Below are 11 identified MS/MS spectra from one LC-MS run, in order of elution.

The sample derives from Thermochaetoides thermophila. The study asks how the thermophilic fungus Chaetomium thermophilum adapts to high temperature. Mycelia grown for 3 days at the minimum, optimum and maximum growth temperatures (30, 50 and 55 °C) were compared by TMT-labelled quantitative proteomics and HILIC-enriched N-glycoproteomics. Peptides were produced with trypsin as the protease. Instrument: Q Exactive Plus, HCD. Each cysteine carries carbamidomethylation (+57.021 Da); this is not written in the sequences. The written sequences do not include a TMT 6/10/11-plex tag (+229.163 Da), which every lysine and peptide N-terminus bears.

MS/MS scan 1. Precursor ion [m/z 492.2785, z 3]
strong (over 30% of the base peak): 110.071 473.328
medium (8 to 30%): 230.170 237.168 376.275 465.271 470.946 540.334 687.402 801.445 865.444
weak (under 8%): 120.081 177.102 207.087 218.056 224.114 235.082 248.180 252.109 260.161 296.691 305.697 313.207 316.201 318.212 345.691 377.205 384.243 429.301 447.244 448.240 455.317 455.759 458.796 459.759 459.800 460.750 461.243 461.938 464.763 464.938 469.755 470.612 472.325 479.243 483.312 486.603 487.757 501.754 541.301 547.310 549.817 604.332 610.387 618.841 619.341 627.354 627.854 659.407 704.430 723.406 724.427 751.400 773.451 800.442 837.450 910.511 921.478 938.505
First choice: M[Oxidation]AVGFNHPK
Certainty: 99%
Mods: oxidation on M1; Calculated mass: 1473.8168 Da; Mass error: -2.1 ppm; Bond coverage: 8 of 8; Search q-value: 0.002; Protein: Spermidine synthase-like protein (CTHT_0062570, G0SE62); Residues the ladder does not order: none
Interpreted peaks:
  376.275 y1
  473.328 y2
  237.168 y2(2+)
  610.387 y3
  305.697 y3(2+)
  724.427 y4
  464.763 y6(2+)
  549.817 y8(2+)
  377.205 b1
  448.240 b2
  547.310 b3
  604.332 b4
  751.400 b5
  865.444 b6
  501.754 b7(2+)
  455.317 y2-H2O
  541.301 y8-NH3(2+)
  384.243 b2-CH4SO
  483.312 b3-CH4SO
  540.334 b4-CH4SO
  687.402 b5-CH4SO
  801.445 b6-CH4SO
  938.505 b7-CH4SO
  723.406 a5
  837.450 a6
  470.946 prec-CH4SO(3+)
  486.603 prec-NH3(3+)
  224.114 int(NH-CO)
  252.109 int(NH)
  110.071 H immonium
  120.081 F immonium
  230.170 intact tag

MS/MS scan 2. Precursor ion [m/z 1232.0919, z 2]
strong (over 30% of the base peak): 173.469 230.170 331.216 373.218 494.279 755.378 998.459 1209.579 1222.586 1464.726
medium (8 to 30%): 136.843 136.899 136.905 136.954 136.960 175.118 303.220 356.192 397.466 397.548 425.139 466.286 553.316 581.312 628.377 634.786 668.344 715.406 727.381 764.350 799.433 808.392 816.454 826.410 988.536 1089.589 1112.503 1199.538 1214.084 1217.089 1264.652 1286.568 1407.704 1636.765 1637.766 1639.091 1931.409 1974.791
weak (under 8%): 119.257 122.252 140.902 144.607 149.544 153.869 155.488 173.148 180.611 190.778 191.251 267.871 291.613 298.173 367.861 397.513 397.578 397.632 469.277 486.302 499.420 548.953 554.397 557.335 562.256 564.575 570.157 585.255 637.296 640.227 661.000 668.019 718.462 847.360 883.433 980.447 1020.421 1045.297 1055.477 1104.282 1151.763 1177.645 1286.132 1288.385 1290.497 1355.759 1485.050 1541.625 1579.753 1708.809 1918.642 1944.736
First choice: TYSSSAGDGGSSSTATTSAALPTR selected as M+1
Certainty: 99%
Mods: only the fixed ones; Calculated mass: 2461.1771 Da; Bond coverage: 21 of 23; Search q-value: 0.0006; Protein: Type 2C protein phosphatase-like protein (CTHT_0005940, G0RY99); Residues the ladder does not order: A15-T16, P22-T23
Interpreted peaks:
  175.118 y1
  373.218 y3
  486.302 y4
  557.335 y5
  628.377 y6
  715.406 y7
  816.454 y8
  988.536 y10
  1089.589 y11
  1407.704 y15
  1464.726 y16
  1579.753 y17
  1636.765 y18
  331.216 b1
  494.279 b2
  581.312 b3
  668.344 b4
  755.378 b5
  826.410 b6
  883.433 b7
  998.459 b8
  1055.477 b9
  1112.503 b10
  1199.538 b11
  1286.568 b12
  356.192 y3-NH3
  469.277 y4-NH3
  799.433 y8-NH3
  980.447 b8-H2O
  303.220 a1
  466.286 a2
  553.316 a3
  727.381 a5
  1222.586 prec-H2O(2+)
  230.170 intact tag
  1637.766 y18 iso1

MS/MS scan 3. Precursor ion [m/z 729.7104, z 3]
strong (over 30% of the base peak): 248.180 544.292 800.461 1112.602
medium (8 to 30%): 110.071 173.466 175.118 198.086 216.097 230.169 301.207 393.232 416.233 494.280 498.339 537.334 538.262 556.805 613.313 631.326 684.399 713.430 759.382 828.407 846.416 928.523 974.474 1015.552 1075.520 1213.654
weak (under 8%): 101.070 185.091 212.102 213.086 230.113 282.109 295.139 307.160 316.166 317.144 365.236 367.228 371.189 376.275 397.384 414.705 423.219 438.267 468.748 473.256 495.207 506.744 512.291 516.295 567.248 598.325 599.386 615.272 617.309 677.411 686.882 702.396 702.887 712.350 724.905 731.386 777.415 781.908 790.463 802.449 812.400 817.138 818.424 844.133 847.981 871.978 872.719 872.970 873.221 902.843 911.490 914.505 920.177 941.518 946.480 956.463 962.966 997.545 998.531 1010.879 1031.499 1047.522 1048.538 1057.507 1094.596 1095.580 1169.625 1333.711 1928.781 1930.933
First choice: AN[Deamidated]GASQSQTPSQSNTPLLR
Certainty: 99%
Mods: deamidation on N2; Calculated mass: 2186.1130 Da; Mass error: -1.7 ppm; Bond coverage: 16 of 18; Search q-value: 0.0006; Protein: Threonine dehydratase (CTHT_0048140, G0SAX5); Residues the ladder does not order: P16-L18
Interpreted peaks:
  175.118 y1
  498.339 y4
  599.386 y5
  713.430 y6
  800.461 y7
  928.523 y8
  1015.552 y9
  1112.602 y10
  556.805 y10(2+)
  1213.654 y11
  301.207 b1
  416.233 b2
  473.256 b3
  544.292 b4
  631.326 b5
  759.382 b6
  846.416 b7
  974.474 b8
  1075.520 b9
  911.490 y8-NH3
  997.545 y9-H2O
  998.531 y9-NH3
  1094.596 y10-H2O
  1095.580 y10-NH3
  598.325 y11-H2O(2+)
  613.313 b5-H2O
  828.407 b7-H2O
  956.463 b8-H2O
  1057.507 b9-H2O
  516.295 a4
  731.386 a6
  818.424 a7
  946.480 a8
  1047.522 a9
  185.091 int(PS)
  198.086 int(SQ-H2O)
  212.102 int(QT-H2O)
  216.097 int(SQ)
  230.113 int(QT)
  317.144 int(SQT)
  615.272 int(PSQSNT)
  101.070 Q immonium
  230.169 intact tag

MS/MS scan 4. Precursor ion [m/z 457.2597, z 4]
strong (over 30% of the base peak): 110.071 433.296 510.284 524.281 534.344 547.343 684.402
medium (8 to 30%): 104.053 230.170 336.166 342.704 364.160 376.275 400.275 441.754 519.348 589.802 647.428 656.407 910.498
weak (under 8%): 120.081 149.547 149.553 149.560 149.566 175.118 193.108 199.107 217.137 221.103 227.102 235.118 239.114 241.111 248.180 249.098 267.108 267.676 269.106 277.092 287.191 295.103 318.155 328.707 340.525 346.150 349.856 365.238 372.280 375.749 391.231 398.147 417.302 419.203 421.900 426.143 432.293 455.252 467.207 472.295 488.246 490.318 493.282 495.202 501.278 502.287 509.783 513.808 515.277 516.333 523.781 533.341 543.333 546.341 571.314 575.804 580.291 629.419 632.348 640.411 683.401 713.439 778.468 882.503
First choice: GLFHPEHMITGK selected as M+1
Certainty: 99%
Mods: only the fixed ones; Calculated mass: 1824.0122 Da; Bond coverage: 11 of 11; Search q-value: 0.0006; Protein: Tubulin alpha chain (CTHT_0015250, G0S1Y1); Residues the ladder does not order: none
Interpreted peaks:
  376.275 y1
  433.296 y2
  534.344 y3
  267.676 y3(2+)
  647.428 y4
  778.468 y5
  571.314 y8(2+)
  287.191 b1
  400.275 b2
  547.343 b3
  684.402 b4
  342.704 b4(2+)
  391.231 b5(2+)
  910.498 b6
  524.281 b7(2+)
  349.856 b7(3+)
  589.802 b8(2+)
  516.333 y3-H2O
  629.419 y4-H2O
  515.277 b7-H2O(2+)
  372.280 a2
  519.348 a3
  656.407 a4
  882.503 a6
  199.107 int(PE-CO)
  227.102 int(PE)
  235.118 int(HP)
  239.114 int(EH-CO)
  241.111 int(HM-CO)
  249.098 int(EH-H2O)
  267.108 int(EH)
  269.106 int(HM)
  346.150 int(HPE-H2O)
  364.160 int(HPE)
  398.147 int(EHM)
  495.202 int(PEHM)
  104.053 M immonium
  110.071 H immonium
  120.081 F immonium
  230.170 intact tag

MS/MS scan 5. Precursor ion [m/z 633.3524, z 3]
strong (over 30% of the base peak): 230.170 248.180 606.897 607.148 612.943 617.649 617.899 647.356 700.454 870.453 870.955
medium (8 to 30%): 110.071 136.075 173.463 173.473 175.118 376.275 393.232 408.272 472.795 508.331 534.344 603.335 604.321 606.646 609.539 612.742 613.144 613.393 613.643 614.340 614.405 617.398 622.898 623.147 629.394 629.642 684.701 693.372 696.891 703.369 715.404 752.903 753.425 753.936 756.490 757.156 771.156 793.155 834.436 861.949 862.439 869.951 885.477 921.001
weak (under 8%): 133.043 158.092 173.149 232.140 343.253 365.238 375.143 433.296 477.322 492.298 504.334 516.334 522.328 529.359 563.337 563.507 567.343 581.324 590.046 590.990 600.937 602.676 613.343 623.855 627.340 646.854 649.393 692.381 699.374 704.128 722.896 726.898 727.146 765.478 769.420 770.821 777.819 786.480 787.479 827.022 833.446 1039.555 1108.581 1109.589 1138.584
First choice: YVAEKEDVLCGR selected as M+1
Certainty: 90%
Mods: only the fixed ones; Calculated mass: 1896.0181 Da; Bond coverage: 9 of 11; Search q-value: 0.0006; Protein: Isoleucine--tRNA ligase, mitochondrial (CTHT_0073700, G0SHX4); Residues the ladder does not order: K5-D7
Interpreted peaks:
  175.118 y1
  232.140 y2
  604.321 y5
  703.369 y10(2+)
  752.903 y11(2+)
  393.232 b1
  492.298 b2
  563.337 b3
  692.381 b4
  647.356 b7(2+)
  696.891 b8(2+)
  753.425 b9(2+)
  833.446 b10(2+)
  158.092 y1-NH3
  375.143 y3-NH3
  581.324 b6-NH3(2+)
  365.238 a1
  627.340 prec-NH3(3+)
  133.043 C(cam) immonium
  136.075 Y immonium
  230.170 intact tag

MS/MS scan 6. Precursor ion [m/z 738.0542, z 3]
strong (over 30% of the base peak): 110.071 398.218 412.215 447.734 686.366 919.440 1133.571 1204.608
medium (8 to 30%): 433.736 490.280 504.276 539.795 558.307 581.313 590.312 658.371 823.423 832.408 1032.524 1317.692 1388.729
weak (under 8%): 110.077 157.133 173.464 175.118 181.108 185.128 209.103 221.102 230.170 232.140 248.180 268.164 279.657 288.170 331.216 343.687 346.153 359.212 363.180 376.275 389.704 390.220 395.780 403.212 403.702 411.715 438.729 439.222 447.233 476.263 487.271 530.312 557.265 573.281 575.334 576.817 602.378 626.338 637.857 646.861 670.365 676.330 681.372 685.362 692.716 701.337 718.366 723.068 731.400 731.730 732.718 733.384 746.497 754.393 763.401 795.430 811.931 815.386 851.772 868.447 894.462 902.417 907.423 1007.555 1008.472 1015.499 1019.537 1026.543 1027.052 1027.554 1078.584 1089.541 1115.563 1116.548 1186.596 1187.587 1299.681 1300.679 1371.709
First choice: EQAQHAIATLSNQNLMGR selected as M+1
Certainty: 99%
Mods: only the fixed ones; Calculated mass: 2210.1429 Da; Bond coverage: 17 of 17; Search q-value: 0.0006; Protein: RRM domain-containing protein (CTHT_0048550, G0SB16); Residues the ladder does not order: none
Interpreted peaks:
  175.118 y1
  232.140 y2
  363.180 y3
  476.263 y4
  590.312 y5
  718.366 y6
  832.408 y7
  919.440 y8
  1032.524 y9
  1133.571 y10
  1204.608 y11
  1317.692 y12
  1388.729 y13
  763.401 y14(2+)
  359.212 b1
  487.271 b2
  558.307 b3
  686.366 b4
  823.423 b5
  412.215 b5(2+)
  894.462 b6
  447.734 b6(2+)
  504.276 b7(2+)
  1078.584 b8
  539.795 b8(2+)
  646.861 b10(2+)
  868.447 b14(2+)
  346.153 y3-NH3
  573.281 y5-NH3
  701.337 y6-NH3
  815.386 y7-NH3
  902.417 y8-NH3
  1015.499 y9-NH3
  1115.563 y10-H2O
  1116.548 y10-NH3
  1186.596 y11-H2O
  1187.587 y11-NH3
  1299.681 y12-H2O
  1371.709 y13-NH3
  754.393 y14-H2O(2+)
  403.212 b5-H2O(2+)
  403.702 b5-NH3(2+)
  438.729 b6-H2O(2+)
  439.222 b6-NH3(2+)
  581.313 b9-H2O(2+)
  637.857 b10-H2O(2+)
  681.372 b11-H2O(2+)
  331.216 a1
  530.312 a3
  658.371 a4
  795.430 a5
  157.133 int(AI-CO)
  181.108 int(HA-CO)
  185.128 int(AI)
  209.103 int(HA)
  110.071 H immonium
  230.170 intact tag
  1300.679 y12-H2O iso1

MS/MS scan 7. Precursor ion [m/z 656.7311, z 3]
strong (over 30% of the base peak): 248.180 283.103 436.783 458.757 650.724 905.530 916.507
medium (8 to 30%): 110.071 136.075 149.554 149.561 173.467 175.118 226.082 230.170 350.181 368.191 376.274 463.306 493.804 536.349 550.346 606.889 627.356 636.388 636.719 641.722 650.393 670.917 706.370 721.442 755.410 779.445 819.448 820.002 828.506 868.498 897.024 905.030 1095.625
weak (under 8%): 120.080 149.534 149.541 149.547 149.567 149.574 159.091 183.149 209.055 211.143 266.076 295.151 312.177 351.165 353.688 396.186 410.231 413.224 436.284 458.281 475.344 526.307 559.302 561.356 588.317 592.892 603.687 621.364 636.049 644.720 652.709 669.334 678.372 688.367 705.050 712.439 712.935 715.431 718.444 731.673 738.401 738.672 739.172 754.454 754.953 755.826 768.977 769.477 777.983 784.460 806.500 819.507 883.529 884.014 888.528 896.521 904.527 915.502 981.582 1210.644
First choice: GLKDNIIQTLTHR selected as M+1
Certainty: 99%
Mods: only the fixed ones; Calculated mass: 1966.1729 Da; Bond coverage: 11 of 12; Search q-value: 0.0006; Protein: Putative chromatin structure remodeling complex protein (CTHT_0037900, G0S882); Residues the ladder does not order: G1-L2
Interpreted peaks:
  175.118 y1
  312.177 y2
  413.224 y3
  526.307 y4
  627.356 y5
  755.410 y6
  868.498 y7
  981.582 y8
  1095.625 y9
  1210.644 y10
  784.460 y11(2+)
  436.783 b4(2+)
  493.804 b5(2+)
  550.346 b6(2+)
  606.889 b7(2+)
  670.917 b8(2+)
  721.442 b9(2+)
  777.983 b10(2+)
  828.506 b11(2+)
  295.151 y2-NH3
  712.439 b9-H2O(2+)
  768.977 b10-H2O(2+)
  819.507 b11-H2O(2+)
  888.528 b12-NH3(2+)
  650.393 prec-H2O(3+)
  650.724 prec-NH3(3+)
  110.071 H immonium
  230.170 intact tag
  712.935 b9-H2O(2+) iso1
  769.477 b10-H2O(2+) iso1
  820.002 b11-H2O(2+) iso1

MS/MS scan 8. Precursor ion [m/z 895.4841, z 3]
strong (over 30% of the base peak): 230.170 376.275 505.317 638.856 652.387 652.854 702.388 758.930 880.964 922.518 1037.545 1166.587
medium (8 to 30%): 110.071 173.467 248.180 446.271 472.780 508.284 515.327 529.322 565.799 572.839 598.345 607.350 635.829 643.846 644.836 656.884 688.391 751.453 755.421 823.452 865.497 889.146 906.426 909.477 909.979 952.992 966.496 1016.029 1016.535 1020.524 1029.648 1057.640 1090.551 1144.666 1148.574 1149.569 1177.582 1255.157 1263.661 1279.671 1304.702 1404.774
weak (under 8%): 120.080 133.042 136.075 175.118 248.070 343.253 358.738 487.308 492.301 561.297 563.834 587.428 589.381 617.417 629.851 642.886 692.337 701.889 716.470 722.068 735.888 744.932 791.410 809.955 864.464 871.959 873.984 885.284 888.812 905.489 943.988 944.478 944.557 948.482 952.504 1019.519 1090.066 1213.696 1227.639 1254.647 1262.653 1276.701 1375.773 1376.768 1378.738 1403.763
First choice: KEGGGGISCVLQ[Deamidated]DGNVFEK selected as M+2
Certainty: 90%
Mods: deamidation on Q12; Calculated mass: 2681.4303 Da; Bond coverage: 15 of 18; Protein: coproporphyrinogen oxidase (CTHT_0005000, G0RY10); Residues the ladder does not order: none
Interpreted peaks:
  376.275 y1
  505.317 y2
  652.387 y3
  751.453 y4
  865.497 y5
  922.518 y6
  1037.545 y7
  1166.587 y8
  1279.671 y9
  1378.738 y10
  587.428 b1
  716.470 b2
  358.738 b2(2+)
  944.557 b6
  472.780 b6(2+)
  1057.640 b7
  529.322 b7(2+)
  1144.666 b8
  572.839 b8(2+)
  1304.702 b9
  652.854 b9(2+)
  1403.763 b10
  702.388 b10(2+)
  758.930 b11(2+)
  823.452 b12(2+)
  880.964 b13(2+)
  909.477 b14(2+)
  966.496 b15(2+)
  1016.029 b16(2+)
  487.308 y2-H2O
  905.489 y6-NH3
  1020.524 y7-NH3
  1148.574 y8-H2O
  1149.569 y8-NH3
  1262.653 y9-NH3
  563.834 b8-H2O(2+)
  643.846 b9-H2O(2+)
  871.959 b13-H2O(2+)
  1029.648 a7
  1276.701 a9
  1375.773 a10
  888.812 prec-H2O(3+)
  889.146 prec-NH3(3+)
  248.070 int(SC)
  120.080 F immonium
  133.042 C(cam) immonium
  230.170 intact tag
  909.979 b14(2+) iso1
  1016.535 b16(2+) iso1
  1263.661 y9-NH3 iso1
  1376.768 a10 iso1
  1404.774 b10 iso1

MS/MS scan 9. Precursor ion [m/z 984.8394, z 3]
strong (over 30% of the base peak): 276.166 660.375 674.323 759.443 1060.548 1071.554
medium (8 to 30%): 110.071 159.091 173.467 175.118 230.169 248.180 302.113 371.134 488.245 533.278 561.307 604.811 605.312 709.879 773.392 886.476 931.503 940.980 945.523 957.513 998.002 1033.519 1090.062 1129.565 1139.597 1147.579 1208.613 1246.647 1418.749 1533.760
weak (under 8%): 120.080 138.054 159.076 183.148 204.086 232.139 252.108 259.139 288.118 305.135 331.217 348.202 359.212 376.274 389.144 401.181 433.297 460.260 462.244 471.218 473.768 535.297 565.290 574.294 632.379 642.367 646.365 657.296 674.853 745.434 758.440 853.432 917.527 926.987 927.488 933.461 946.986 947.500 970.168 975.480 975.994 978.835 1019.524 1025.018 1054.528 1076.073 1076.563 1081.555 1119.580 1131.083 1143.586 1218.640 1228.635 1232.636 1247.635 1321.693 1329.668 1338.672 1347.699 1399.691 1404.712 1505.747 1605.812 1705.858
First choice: ETTVVWDSVTGEPLHNAIVWPDTR selected as M+1
Certainty: 99%
Mods: only the fixed ones; Calculated mass: 2950.5028 Da; Bond coverage: 22 of 23; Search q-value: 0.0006; Protein: glycerol kinase (CTHT_0042250, G0SAG9); Residues the ladder does not order: P21-D22
Interpreted peaks:
  175.118 y1
  276.166 y2
  488.245 y4
  674.323 y5
  773.392 y6
  886.476 y7
  957.513 y8
  1071.554 y9
  1208.613 y10
  604.811 y10(2+)
  1321.693 y11
  1418.749 y12
  709.879 y12(2+)
  1705.858 y15
  853.432 y15(2+)
  359.212 b1
  460.260 b2
  561.307 b3
  660.375 b4
  759.443 b5
  945.523 b6
  1060.548 b7
  1147.579 b8
  1246.647 b9
  1347.699 b10
  1404.712 b11
  1533.760 b12
  940.980 b15(2+)
  998.002 b16(2+)
  1033.519 b17(2+)
  1090.062 b18(2+)
  1139.597 b19(2+)
  1232.636 b20(2+)
  1338.672 b22(2+)
  259.139 y2-NH3
  471.218 y4-NH3
  657.296 y5-NH3
  1054.528 y9-NH3
  642.367 b4-H2O
  1129.565 b8-H2O
  1228.635 b9-H2O
  1081.555 b18-NH3(2+)
  1131.083 b19-NH3(2+)
  331.217 a1
  632.379 a4
  917.527 a6
  1119.580 a8
  978.835 prec-NH3(3+)
  159.076 int(TG)
  252.108 int(HN)
  288.118 int(TGE)
  302.113 int(WD)
  348.202 int(PLH)
  371.134 int(WDS-H2O)
  389.144 int(WDS)
  401.181 int(VWD)
  462.244 int(PLHN)
  533.278 int(PLHNA)
  646.365 int(PLHNAI)
  110.071 H immonium
  159.091 W immonium
  230.169 intact tag
  605.312 y10(2+) iso1

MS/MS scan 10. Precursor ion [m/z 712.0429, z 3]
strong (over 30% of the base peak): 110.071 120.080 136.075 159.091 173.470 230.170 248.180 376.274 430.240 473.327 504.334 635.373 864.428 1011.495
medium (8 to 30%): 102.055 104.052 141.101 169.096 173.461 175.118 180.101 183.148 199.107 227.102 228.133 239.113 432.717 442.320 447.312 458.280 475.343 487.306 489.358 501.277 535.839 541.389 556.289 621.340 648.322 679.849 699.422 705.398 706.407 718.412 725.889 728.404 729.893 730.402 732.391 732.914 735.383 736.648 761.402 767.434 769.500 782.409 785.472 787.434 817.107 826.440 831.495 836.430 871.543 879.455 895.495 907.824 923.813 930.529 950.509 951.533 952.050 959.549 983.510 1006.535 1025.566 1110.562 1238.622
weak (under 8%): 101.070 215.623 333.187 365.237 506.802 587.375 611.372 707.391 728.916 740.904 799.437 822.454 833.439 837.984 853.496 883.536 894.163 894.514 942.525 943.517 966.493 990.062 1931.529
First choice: IDYNEFVQLM[Oxidation]MQK selected as M+1
Certainty: 98%
Mods: oxidation on M10; Calculated mass: 2132.1052 Da; Bond coverage: 11 of 12; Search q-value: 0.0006; Protein: Calmodulin (CTHT_0067840, G0SGW8); Residues the ladder does not order: I1-D2
Interpreted peaks:
  376.274 y1
  504.334 y2
  635.373 y3
  782.409 y4
  895.495 y5
  458.280 b2
  621.340 b3
  735.383 b4
  864.428 b5
  1011.495 b6
  1110.562 b7
  1238.622 b8
  487.306 y2-NH3
  718.412 y4-CH4SO
  831.495 y5-CH4SO
  959.549 y6-CH4SO
  707.391 a4
  836.430 a5
  101.070 Q immonium
  102.055 E immonium
  104.052 M immonium
  120.080 F immonium
  136.075 Y immonium
  230.170 intact tag

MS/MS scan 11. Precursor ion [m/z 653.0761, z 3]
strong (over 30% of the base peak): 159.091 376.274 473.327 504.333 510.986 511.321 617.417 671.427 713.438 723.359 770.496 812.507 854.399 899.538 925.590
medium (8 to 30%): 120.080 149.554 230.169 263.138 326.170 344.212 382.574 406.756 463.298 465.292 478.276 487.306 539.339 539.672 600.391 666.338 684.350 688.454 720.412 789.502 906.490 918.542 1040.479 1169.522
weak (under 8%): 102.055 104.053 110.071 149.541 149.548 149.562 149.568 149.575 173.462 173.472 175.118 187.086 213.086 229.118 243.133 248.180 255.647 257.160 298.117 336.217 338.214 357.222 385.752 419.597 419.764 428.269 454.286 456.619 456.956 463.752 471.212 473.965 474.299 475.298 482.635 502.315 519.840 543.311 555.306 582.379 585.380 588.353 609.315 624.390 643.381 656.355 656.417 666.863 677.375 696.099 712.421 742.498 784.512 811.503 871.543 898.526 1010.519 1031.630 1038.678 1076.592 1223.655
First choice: EILAGVILETALQK selected as M+1
Certainty: 99%
Mods: only the fixed ones; Calculated mass: 1955.2073 Da; Bond coverage: 11 of 13; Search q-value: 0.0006; Protein: Putative phosphoinositide binding protein (CTHT_0051170, G0SDB4); Residues the ladder does not order: E1-L3
Interpreted peaks:
  376.274 y1
  504.333 y2
  617.417 y3
  688.454 y4
  789.502 y5
  918.542 y6
  1031.630 y7
  585.380 b3
  656.417 b4
  713.438 b5
  812.507 b6
  925.590 b7
  1038.678 b8
  487.306 y2-NH3
  600.391 y3-NH3
  671.427 y4-NH3
  336.217 y4-NH3(2+)
  454.286 b2-H2O
  784.512 a6
  102.055 E immonium
  230.169 intact tag